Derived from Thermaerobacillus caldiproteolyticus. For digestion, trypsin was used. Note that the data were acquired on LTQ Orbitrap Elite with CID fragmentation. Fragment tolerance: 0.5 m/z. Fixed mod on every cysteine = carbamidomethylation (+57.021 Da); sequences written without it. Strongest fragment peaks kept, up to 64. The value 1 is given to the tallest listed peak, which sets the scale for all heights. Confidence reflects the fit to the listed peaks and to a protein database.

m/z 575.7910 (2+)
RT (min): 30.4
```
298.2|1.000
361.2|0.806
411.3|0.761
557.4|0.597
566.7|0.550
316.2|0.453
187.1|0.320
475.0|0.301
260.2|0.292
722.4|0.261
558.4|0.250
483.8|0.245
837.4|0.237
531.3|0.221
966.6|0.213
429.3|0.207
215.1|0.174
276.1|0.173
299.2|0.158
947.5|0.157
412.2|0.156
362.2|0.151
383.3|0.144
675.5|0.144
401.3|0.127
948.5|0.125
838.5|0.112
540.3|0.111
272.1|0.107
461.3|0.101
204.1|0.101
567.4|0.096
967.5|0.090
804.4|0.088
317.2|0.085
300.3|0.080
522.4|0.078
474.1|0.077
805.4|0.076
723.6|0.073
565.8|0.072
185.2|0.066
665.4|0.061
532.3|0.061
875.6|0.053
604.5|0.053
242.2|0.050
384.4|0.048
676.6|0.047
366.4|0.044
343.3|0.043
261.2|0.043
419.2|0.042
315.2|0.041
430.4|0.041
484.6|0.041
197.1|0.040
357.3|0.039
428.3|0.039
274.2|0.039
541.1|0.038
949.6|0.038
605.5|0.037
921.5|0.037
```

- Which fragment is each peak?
  - 204.1: y2 +GK
- 461.3: y4 +KE
- 665.4: y6 +GF
- 722.4: y7 +G
- 837.4: y8 +D
- 419.2: y8++
- 966.6: y9 +E
- 483.8: y9++
- 540.3: y10++ +L
- 185.2: b2 +AL
- 429.3: b4 +ED
- 947.5: b9
- 187.1: y2-NH3
- 315.2: y3-H2O
- 316.2: y3-NH3
- 531.3: y10-H2O++
- 411.3: b4-H2O
- 401.3: a4
- 566.7: precursor-H2O++
- 412.2: b4-H2O isotope
- 430.4: b4 isotope
- 723.6: y7 isotope
- 838.5: y8 isotope
- 967.5: y9 isotope

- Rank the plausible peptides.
  ALEDGGFKEGK (confident)

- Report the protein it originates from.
  Putative ABC transport system substrate-binding protein (HNR31_001954, A0A7W0BY26), residues 64 to 74.

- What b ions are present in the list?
  b2, b4 and b9.